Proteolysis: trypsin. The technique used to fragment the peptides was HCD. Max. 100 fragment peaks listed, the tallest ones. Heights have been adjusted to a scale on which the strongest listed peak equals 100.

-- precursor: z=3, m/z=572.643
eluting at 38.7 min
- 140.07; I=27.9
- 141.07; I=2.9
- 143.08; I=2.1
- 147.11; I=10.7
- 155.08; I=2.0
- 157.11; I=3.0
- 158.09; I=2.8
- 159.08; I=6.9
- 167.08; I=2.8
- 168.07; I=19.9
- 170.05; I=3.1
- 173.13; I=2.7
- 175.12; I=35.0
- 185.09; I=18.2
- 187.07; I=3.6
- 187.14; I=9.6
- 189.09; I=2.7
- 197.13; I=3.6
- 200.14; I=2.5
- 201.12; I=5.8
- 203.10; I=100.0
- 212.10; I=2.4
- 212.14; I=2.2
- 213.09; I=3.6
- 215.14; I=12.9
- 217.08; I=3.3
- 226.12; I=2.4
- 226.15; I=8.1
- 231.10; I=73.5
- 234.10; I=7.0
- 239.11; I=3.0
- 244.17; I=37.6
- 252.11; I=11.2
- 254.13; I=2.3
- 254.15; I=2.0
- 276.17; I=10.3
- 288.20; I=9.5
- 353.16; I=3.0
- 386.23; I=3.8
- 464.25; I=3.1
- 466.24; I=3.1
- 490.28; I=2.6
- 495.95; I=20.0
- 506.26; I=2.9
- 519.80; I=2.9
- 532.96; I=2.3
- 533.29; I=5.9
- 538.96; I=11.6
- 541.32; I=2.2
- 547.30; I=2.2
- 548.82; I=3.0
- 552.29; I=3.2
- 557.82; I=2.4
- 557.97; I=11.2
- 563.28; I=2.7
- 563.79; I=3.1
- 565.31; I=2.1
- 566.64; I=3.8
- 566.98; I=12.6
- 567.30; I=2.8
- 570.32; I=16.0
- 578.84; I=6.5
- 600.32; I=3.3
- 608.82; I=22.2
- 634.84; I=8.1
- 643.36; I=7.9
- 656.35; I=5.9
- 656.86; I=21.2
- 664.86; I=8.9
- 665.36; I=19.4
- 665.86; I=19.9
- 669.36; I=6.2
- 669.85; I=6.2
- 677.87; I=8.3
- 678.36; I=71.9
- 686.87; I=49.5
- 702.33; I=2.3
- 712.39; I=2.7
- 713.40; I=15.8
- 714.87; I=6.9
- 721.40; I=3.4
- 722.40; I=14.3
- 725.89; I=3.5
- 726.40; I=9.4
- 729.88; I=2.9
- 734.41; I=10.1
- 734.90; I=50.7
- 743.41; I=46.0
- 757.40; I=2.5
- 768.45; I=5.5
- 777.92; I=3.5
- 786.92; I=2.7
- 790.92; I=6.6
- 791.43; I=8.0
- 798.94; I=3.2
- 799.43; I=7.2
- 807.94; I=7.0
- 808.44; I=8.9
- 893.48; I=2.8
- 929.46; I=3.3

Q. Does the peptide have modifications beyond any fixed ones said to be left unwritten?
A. No modifications to list.

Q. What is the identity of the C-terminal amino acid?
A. Arginine (R).

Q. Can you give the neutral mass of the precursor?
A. Using (m/z − 1.00728) × 3, the mass is 1714.907 Da.

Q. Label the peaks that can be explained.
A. 175.12 [y1 +R]; 288.20 [y2 +L]; 578.84 [y9++]; 643.36 [y10++ +E]; 686.87 [y11++ +S]; 743.41 [y12++ +I]; 495.95 [y12+++]; 807.94 [y13++ +E]; 538.96 [y13+++]; 231.10 [b2 +TE]; 714.87 [b12++]; 157.11 [y1-H2O]; 158.09 [y1-NH3]; 541.32 [y4-NH3]; 768.45 [y6-NH3]; 519.80 [y8-NH3++]; 570.32 [y9-NH3++]; 634.84 [y10-NH3++]; 677.87 [y11-H2O++]; 678.36 [y11-NH3++]; 734.41 [y12-H2O++]; 734.90 [y12-NH3++]; 798.94 [y13-H2O++]; 799.43 [y13-NH3++]; 213.09 [b2-H2O]; 203.10 [a2]; 566.64 [prec-H2O+++]; 173.13 [int. IS-CO]; 189.09 [int. SE-CO]; 201.12 [int. IS]; 217.08 [int. SE]; 808.44 [y13++ 13C]

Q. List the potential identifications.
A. TEISETNRNINRLR
Confidence: confident
Further peaks fit a co-eluting peptide: GGHTLVDGYPK/2 at m/z 572.29, with 147.11 [y1]; 244.17 [y2]; 252.11 [b3]; 353.16 [b4]; 464.25 [y4]; 466.24 [b5]; 565.31 [b6]; 791.43 [y7]